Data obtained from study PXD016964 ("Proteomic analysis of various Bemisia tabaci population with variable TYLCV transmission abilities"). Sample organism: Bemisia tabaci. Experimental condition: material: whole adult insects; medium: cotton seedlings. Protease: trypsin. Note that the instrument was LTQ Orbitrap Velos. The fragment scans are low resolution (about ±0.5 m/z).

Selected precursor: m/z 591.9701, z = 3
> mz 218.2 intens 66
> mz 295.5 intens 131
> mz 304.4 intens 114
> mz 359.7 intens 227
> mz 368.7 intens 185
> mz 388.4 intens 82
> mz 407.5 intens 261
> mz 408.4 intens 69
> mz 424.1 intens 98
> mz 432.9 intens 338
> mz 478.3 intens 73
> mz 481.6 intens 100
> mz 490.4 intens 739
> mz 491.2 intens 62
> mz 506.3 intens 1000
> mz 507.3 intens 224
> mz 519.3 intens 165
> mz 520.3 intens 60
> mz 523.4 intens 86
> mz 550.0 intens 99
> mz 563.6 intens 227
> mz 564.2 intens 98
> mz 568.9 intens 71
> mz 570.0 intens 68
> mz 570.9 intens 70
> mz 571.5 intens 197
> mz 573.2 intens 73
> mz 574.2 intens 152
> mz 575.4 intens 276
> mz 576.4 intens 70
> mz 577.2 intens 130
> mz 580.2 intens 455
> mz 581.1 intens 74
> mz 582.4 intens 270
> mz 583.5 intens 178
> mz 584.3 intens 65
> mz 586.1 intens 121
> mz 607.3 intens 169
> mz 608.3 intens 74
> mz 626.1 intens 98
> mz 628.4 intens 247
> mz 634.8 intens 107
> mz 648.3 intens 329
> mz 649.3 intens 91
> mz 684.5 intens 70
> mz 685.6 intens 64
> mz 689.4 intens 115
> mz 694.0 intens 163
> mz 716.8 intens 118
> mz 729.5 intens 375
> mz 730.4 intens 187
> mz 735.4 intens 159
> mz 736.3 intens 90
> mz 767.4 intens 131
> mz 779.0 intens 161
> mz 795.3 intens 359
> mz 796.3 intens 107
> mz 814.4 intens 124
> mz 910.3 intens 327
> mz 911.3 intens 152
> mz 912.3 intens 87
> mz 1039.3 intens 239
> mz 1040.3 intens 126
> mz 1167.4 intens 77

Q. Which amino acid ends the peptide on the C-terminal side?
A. K, lysine.

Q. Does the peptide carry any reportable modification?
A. No modifications to list.

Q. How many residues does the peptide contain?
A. 15 residues.

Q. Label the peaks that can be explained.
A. y2 218.2 | y4 388.4 | y5 519.3 | y6 648.3 | y7 795.3 | y8 910.3 | y9 1039.3 | y10 1167.4 | y11 2+ 634.8 | y12 2+ 684.5 | b4 506.3 | b5 607.3 | b5 2+ 304.4 | b6 735.4 | b7 2+ 432.9 | b8 2+ 490.4 | b9 2+ 564.2 | b10 2+ 628.4 | b11 2+ 694.0 | b12 2+ 729.5 | b13 2+ 779.0 | b14 2+ 814.4 | y10-H2O 2+ 575.4 | a4 478.3 | parent-H2O 3+ 586.1 | b4 13C 507.3 | b5 13C 608.3 | y6 13C 649.3 | b6 13C 736.3 | y7 13C 796.3 | y8 13C 911.3 | y9 13C 1040.3

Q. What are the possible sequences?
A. RIHVTQEDFEMAVAK (0.99)

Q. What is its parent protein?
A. 26S proteasome regulatory subunit 8 (BEMITA_LOCUS5737, A0A9P0F3H5), residues 375 to 389.